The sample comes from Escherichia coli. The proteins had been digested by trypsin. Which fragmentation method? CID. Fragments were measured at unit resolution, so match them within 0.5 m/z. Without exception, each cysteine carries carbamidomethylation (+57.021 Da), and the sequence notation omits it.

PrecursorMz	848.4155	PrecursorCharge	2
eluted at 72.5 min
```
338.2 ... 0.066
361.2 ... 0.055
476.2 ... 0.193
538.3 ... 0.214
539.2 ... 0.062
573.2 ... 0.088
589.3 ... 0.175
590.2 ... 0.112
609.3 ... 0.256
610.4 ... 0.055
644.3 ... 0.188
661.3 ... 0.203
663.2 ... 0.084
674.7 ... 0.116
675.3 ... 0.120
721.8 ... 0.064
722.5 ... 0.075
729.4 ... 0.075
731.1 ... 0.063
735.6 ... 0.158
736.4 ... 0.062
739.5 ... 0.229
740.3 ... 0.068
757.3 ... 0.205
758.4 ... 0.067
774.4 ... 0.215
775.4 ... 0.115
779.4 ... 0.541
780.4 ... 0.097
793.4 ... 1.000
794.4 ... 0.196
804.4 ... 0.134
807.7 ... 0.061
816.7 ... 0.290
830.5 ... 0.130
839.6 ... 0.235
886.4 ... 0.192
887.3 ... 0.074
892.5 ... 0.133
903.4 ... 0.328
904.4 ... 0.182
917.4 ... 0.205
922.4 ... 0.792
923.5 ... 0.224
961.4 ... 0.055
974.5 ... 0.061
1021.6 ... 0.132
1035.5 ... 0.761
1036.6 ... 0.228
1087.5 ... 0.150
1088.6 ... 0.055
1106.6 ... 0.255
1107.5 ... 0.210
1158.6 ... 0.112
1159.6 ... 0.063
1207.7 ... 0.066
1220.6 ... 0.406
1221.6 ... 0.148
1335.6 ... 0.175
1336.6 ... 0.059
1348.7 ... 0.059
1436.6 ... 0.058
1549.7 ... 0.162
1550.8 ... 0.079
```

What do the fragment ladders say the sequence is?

Since the precursor at m/z 848.4155 has charge 2+, its neutral mass is 1694.816 Da.

Reading the y ions from the C-terminus, with water plus a proton (19.018) as the start:
y(n) 361.2: +342.2 = a gap that could be R + W
y(n) 589.3: +228.1 = a gap that could be D + L/I, or E + V, or M + P, or N + N
y(n) 736.4: +147.1 = maybe F, or M(+15.99)
y(n) 793.4: +57.0 = G
y(n) 922.4: +129.0 = E
y(n) 1035.5: +113.1 = L/I
y(n) 1106.6: +71.1 = A
y(n) 1220.6: +114.0 = N
y(n) 1348.7: +128.1 = K/Q
Step from the last y ion to MH+: 347.1 = a gap of unknown composition

b ions read from the N-terminal end; the starting point is a proton (1.007):
b(n) 661.3: +660.3 = a gap of unknown composition
b(n) 774.4: +113.1 = L/I
b(n) 903.4: +129.0 = E
b(n) 1107.5: +204.1 = a gap that could be F + G, or G + M(+15.99)
b(n) 1335.6: +228.1 = a gap that could be D + L/I, or E + V, or M + P, or N + N
b(n) 1436.6: +101.0 = T
b(n) 1549.7: +113.1 = L/I
From the last b ion up to MH+ less water: 128.1 = K/Q

Reading, N- to C-terminus: <347.1>(K/Q)NALEG<147.1><228.1>TL(K/Q) (unresolved stretches are given as masses). Any L could be I.

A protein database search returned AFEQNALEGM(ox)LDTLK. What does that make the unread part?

The gap of 347.1 is AFE, calculated 347.148.
The gap of 147.1 is M(ox), calculated 147.035.
The gap of 228.1 is LD, calculated 228.111.
The peptide's calculated mass is 1694.819 Da.

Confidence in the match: 0.99
Peak labels: y3 +TLK at 361.2 | y5 +LD at 589.3 | y6 +M(ox) at 736.4 | y7 +G at 793.4 | y8 +E at 922.4 | y9 +L at 1035.5 | y10 +A at 1106.6 | y11 +N at 1220.6 | y12 +Q at 1348.7 | y13^2 +E at 739.5 | b6 at 661.3 | b7 +L at 774.4 | b8 +E at 903.4 | b10 +GM(ox) at 1107.5 | b12 +LD at 1335.6 | b13 +T at 1436.6 | b14 +L at 1549.7 | b5-NH3 at 573.2 | b6-NH3 at 644.3 | b7-NH3 at 757.3 | b8-NH3 at 886.4 | b4 or y4 at 476.2 | precursor-H2O^2 at 839.6 | b7-NH3 M+1 at 758.4 | y7 M+1 at 794.4 | b8-NH3 M+1 at 887.3 | y8 M+1 at 923.5 | y9 M+1 at 1036.6 | y11 M+1 at 1221.6 | b12 M+1 at 1336.6 | b14 M+1 at 1550.8